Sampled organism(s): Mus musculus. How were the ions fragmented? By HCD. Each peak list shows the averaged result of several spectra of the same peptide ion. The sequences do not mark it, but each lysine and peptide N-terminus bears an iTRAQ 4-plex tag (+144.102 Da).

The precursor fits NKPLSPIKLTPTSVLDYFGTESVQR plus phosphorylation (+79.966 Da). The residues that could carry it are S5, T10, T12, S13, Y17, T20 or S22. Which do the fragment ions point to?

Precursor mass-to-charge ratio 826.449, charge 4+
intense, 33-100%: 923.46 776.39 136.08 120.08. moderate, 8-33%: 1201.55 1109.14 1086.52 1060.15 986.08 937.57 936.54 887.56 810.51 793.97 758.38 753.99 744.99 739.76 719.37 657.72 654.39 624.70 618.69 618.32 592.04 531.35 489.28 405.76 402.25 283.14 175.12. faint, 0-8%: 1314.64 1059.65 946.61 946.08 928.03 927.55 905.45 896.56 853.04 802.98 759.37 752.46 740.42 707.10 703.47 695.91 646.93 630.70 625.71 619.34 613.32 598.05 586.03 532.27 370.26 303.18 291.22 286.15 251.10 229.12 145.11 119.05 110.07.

b8^2 at 695.91 and b9^2 at 752.46 will fit S5 but will not fit T10. ion(s): b8^2 at 695.91 and b9^2 at 752.46 | fits: S5 | does not fit: T12. b8^2 at 695.91 and b9^2 at 752.46: consistent with S5, not with S13. S5 is the site: NKPLS(ph)PIKLTPTSVLDYFGTESVQR.

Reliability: secure
Peaks accounted for: 120.08 [imm. F], 136.08 [imm. Y], 145.11 [whole tag], 175.12 [y1], 229.12 [int. LD], 286.15 [y2-NH3], 303.18 [y2], 370.26 [int. KP], 402.25 [y3], 405.76 [b5-H3PO4^2], 489.28 [y4], 531.35 [b2], 613.32 [int. PTSVLD], 618.32 [y5], 630.70 [b13^3], 646.93 [b8-H3PO4^2], 695.91 [b8^2], 703.47 [b9-H3PO4^2], 719.37 [y6], 739.76 [b16^3], 752.46 [b9^2], 753.99 [b10-H3PO4^2], 758.38 [y7-H2O], 759.37 [y7-NH3], 776.39 [y7], 793.97 [b10-H2O^2], 802.98 [b10^2], 810.51 [b5-H3PO4], 853.04 [b12-H3PO4^2], 896.56 [b13-H3PO4^2], 905.45 [y8-H2O], 923.46 [y8], 936.54 [b13-H2O^2], 946.08 [b14-H3PO4^2], 986.08 [b14-H2O^2], 1060.15 [b16-H3PO4^2], 1086.52 [y9], 1109.14 [b16^2], 1201.55 [y10], 1314.64 [y11]